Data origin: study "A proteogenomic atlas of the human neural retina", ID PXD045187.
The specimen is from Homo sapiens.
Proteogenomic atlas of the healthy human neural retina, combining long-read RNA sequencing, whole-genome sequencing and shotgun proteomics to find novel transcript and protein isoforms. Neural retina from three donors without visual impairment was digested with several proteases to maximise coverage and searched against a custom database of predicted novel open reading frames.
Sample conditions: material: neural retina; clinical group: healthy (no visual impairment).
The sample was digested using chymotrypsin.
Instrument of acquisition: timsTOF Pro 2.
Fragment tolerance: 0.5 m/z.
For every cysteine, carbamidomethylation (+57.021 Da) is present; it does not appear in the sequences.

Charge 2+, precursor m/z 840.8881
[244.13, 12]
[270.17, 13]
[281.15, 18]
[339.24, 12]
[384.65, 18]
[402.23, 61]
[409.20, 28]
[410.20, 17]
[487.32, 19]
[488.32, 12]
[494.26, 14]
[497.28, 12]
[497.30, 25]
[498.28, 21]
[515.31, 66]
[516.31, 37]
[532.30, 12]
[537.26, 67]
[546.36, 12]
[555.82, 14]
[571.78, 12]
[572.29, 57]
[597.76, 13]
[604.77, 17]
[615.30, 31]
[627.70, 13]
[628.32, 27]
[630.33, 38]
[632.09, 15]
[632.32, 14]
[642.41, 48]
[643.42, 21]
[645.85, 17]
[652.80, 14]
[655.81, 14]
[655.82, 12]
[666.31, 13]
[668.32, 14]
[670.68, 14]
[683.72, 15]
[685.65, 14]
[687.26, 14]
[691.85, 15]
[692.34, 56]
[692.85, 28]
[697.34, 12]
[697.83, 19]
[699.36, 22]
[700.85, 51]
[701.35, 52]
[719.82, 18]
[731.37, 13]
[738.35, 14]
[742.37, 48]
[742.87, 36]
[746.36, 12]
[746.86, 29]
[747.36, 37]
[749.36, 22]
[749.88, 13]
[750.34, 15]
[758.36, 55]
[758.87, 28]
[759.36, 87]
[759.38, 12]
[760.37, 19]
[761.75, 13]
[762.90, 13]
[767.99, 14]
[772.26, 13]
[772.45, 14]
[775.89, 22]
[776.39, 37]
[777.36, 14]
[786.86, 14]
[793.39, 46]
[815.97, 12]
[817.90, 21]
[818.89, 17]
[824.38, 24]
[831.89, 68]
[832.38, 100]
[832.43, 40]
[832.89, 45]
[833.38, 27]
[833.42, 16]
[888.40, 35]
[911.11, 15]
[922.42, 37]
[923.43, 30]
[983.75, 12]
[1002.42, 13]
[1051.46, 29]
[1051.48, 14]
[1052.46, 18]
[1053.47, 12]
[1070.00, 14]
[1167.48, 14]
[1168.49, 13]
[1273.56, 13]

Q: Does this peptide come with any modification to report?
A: None.

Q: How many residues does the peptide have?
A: Residues: 14.

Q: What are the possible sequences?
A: STVNLDEEKQQQDF
Estimated probability: 99%

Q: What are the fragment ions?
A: 281.15 is y2; 409.20 is y3; 537.26 is y4; 793.39 is y6; 922.42 is y7; 1051.46 is y8; 697.34 is y11++; 746.86 is y12++; 402.23 is b4; 515.31 is b5; 630.33 is b6; 759.36 is b7; 888.40 is b8; 700.85 is b12++; 758.36 is b13++; 270.17 is b3-H2O; 497.30 is b5-H2O; 742.37 is b7-NH3; 487.32 is a5; 831.89 is precursor-H2O++